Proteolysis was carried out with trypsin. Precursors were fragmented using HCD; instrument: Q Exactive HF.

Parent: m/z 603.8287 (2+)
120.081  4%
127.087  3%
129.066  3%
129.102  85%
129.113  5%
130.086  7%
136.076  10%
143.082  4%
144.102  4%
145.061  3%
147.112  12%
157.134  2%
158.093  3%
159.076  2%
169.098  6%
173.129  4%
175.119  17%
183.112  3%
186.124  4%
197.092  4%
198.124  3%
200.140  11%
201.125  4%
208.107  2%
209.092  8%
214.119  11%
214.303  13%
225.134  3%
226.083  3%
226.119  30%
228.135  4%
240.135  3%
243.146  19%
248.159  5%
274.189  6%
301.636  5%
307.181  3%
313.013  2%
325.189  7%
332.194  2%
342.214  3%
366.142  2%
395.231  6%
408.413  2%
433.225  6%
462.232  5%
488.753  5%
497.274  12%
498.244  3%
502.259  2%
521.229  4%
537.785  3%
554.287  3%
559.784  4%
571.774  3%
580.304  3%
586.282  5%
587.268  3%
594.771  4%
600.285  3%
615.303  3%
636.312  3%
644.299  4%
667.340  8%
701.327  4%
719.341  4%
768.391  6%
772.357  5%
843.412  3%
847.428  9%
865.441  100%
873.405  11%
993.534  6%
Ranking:
  VNKPTSGQFTK (0.99)
Elemental formula: C53H87N15O17; Theoretical neutral mass: 1205.6404 Da; Precursor mass error: +2.0 ppm; Intensity explained: 53%; Bonds covered: 9 of 10; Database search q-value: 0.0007
Assigned peaks:
* 147.112 = y1
* 248.159 = y2
* 395.231 = y3
* 580.304 = y5
* 667.340 = y6
* 768.391 = y7
* 865.441 = y8
* 433.225 = y8 2+
* 993.534 = y9
* 497.274 = y9 2+
* 554.287 = y10 2+
* 214.119 = b2
* 342.214 = b3
* 129.102 = y1-H2O
* 130.086 = y1-NH3
* 847.428 = y8-H2O
* 488.753 = y9-NH3 2+
* 197.092 = b2-NH3
* 325.189 = b3-NH3
* 186.124 = a2
* 120.081 = imm F